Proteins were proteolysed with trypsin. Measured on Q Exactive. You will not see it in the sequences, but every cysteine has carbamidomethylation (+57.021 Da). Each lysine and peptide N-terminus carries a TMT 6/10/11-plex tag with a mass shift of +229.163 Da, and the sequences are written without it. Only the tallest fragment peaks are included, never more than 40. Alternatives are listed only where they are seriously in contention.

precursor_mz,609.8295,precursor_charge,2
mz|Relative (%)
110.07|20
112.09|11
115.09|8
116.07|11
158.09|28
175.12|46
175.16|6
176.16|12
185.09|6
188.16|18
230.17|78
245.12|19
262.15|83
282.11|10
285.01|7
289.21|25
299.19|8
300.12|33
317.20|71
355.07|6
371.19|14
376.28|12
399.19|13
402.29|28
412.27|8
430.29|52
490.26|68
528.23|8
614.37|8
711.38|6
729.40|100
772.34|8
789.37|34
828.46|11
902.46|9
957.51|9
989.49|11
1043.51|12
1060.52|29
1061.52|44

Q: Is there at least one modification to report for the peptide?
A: Modifications to report: none.

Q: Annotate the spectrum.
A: b5 = 729.40; y2 = 262.15; intact tag = 230.17; b1 = 317.20; y4 = 490.26; b2 = 430.29; y1 = 175.12; y7 = 789.37; internal PSD = 300.12; a2 = 402.29; y1-NH3 = 158.09; a1 = 289.21; y2-NH3 = 245.12; internal PSDV = 399.19; b6 = 828.46; Imm-R-NH3 = 112.09; internal PSD-H2O = 282.11; b7 = 957.51; y8 = 902.46; b2-H2O = 412.27; internal PSDVE = 528.23; b4 = 614.37; y7-NH3 = 772.34; internal PS = 185.09; b5-H2O = 711.38

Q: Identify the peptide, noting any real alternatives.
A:
1. SLPSDVESR [very high, 99%]

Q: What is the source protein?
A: DNA-directed RNA polymerase I subunit RPA49 (POLR1E, Q9GZS1), residues 262 to 270.

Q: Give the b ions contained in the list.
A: b1, b2, b4, b5, b6 and b7.

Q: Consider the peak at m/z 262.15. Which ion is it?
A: It is y2 at m/z 262.15: the last 2 residues (SR), charge 1+.